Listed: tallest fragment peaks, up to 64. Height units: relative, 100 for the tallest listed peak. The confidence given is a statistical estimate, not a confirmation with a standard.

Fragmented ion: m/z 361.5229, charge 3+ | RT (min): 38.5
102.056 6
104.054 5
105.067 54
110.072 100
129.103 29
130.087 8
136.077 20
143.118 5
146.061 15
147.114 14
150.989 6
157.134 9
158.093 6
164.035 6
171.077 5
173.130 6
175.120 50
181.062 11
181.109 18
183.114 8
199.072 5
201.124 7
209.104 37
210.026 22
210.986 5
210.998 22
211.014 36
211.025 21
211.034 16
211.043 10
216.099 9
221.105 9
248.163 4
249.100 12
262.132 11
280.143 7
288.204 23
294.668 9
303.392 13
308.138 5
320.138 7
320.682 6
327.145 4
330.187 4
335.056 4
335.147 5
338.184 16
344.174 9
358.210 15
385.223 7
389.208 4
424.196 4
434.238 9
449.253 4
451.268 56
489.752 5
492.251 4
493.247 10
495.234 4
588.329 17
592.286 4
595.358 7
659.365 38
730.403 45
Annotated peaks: imm. H 110.07; imm. Y 136.08; y1-NH3 158.09; y1 175.12; int. HA-CO 181.11; b2-NH3 199.07; int. HA 209.10; b2 216.10; int. HAA 280.14; y2 288.20; y4++ 294.67; b6-NH3++ 308.14; y5++ 330.19; b3-H2O 335.15; b4 424.20; y7++ 434.24; y3 451.27; y8-NH3++ 489.75; b5 495.23; y4 588.33; y5 659.37; y6 730.40
Leading candidate: SQHAAHYIR, probability 0.99
Modified residues: none
Elemental formula: C47H71N17O13
Mass error: +4.7 ppm
Bonds covered: 7 of 8
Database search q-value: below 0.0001

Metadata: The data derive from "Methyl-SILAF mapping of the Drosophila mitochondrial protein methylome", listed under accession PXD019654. Sample source (organism): Drosophila melanogaster. Proteolytic enzyme: trypsin. Frag. method: HCD.